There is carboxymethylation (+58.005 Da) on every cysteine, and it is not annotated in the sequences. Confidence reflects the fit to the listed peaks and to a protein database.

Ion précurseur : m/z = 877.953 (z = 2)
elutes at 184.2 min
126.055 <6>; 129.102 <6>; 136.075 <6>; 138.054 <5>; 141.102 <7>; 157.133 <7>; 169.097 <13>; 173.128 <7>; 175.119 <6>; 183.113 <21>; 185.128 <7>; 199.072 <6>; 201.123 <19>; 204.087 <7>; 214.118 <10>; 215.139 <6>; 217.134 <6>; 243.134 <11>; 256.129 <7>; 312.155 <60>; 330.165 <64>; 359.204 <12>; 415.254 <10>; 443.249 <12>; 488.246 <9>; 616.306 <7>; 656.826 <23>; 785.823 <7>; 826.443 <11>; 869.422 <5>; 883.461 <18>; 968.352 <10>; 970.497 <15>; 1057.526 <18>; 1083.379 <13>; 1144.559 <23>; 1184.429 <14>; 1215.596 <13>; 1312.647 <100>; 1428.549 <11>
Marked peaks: 1312.647 -> y13 | 330.165 -> b3 | 312.155 -> b3-H2O | 656.826 -> y13²⁺ | 1144.559 -> y11 | 183.113 -> b2-H2O | 201.123 -> b2 | 883.461 -> y8 | 1057.526 -> y10 | 970.497 -> y9 | 1215.596 -> y12 | 169.097 -> PA internal | 359.204 -> y3 | 443.249 -> b4 | 243.134 -> EL internal | 826.443 -> y7 | 415.254 -> a4 | 488.246 -> y4 | 256.129 -> PAS internal | 616.306 -> y5 | 141.102 -> PA-CO internal | 173.128 -> a2 | 215.139 -> EL-CO internal
Top hit: LSELPASSSGPLQESRP, almost certain, 99%
Modifications: none
Elemental formula: C74H123N21O28
Monoisotopic mass: 1753.8846 Da
Intensity explained: 78%
Bond coverage: 12 of 16
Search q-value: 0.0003
Protein match: Immunoglobulin superfamily member 21 (IGSF21, A0A5F4VZW3)
Species: Callithrix jacchus
Observed mass: 1753.891 Da
Stretches of unproven order: L1-S2, P11-L12, S15-P17

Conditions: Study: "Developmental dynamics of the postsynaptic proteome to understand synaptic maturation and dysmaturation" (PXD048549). The study covers Callithrix jacchus and Mus musculus. Sample details: health: normal; time: adult; extract: postsynaptic density fraction. Digested with trypsin. Setup: Q Exactive HF-X, HCD.